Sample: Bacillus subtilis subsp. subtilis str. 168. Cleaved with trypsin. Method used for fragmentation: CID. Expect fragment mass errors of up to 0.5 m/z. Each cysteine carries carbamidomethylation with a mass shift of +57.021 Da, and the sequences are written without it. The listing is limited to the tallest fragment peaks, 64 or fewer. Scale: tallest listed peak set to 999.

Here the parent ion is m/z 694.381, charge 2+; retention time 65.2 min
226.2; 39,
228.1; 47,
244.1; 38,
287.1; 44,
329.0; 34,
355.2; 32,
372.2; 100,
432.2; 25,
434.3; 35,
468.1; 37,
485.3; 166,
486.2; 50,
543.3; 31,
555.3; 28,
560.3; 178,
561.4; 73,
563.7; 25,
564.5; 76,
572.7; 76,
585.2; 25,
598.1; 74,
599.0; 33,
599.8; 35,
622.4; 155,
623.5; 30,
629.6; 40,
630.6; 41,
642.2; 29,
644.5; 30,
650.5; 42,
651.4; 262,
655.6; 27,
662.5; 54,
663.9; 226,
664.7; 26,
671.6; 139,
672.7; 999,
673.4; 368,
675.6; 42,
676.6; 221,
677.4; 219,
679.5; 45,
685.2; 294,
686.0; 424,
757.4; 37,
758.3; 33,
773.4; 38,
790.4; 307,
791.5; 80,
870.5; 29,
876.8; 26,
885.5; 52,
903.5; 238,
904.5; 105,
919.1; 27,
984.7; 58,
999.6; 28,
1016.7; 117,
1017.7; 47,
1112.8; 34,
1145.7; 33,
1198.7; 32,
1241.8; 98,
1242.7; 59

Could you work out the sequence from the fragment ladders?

Given a precursor m/z of 694.381 and a charge of 2+, the neutral mass equals 1386.747 Da.

y series, C-terminal end first, starting from the mass of water plus a proton (19.018):
y(n) 560.3: +541.3 = a gap (residues unknown)
y(n) 790.4: +230.1 = possibly D + D, or E + T, or M + V (order not shown)
y(n) 903.5: +113.1 = L/I
y(n) 1016.7: +113.2 = L/I
From the end of the y ladder to the whole peptide (MH+): 371.1 = a gap (residues unknown)

b series from the N-terminal end, starting value H+ (1.007):
b2 244.1: +243.1 = possibly D + K/Q, or E + N, or G + W, or R + S (order not shown)
b3 372.2: +128.1 = K/Q
b4 485.3: +113.1 = L/I
b(n) 984.7: +499.4 = a gap (residues unknown)
b(n) 1112.8: +128.1 = K/Q
b(n) 1241.8: +129.0 = E
From the final b ion to the full peptide (MH+, water subtracted): 127.9 = K/Q

Between the cleavages of b 984.7 and y 560.3, by the precursor mass: 156.2 = R

The steps fix <gap 243.1>(K/Q)LL<gap 230.1>R(K/Q)E(K/Q), where a mass stands for residues that they leave open. Read L as L or I.

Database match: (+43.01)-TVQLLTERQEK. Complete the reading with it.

- (+43.01)-TV: calculated 243.122, observed 243.1
- TE: calculated 230.090, observed 230.1
Its calculated mass is 1386.747 Da, and the precursor gives 1386.747.

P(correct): 90%
Fragment annotation: 226.2 b2-H2O+, 244.1 b2+, 355.2 b3-NH3+, 372.2 b3+, 485.3 b4+, 486.2 b4+ isotope, 543.3 y4-NH3+, 560.3 y4+, 561.4 y4+ isotope, 622.4 y10++, 685.2 parent-H2O++, 773.4 y6-NH3+, 790.4 y6+, 791.5 y6+ isotope, 885.5 y7-H2O+, 903.5 y7+, 904.5 y7+ isotope, 984.7 b8+, 999.6 y8-NH3+, 1016.7 y8+, 1017.7 y8+ isotope, 1112.8 b9+, 1241.8 b10+, 1242.7 b10+ isotope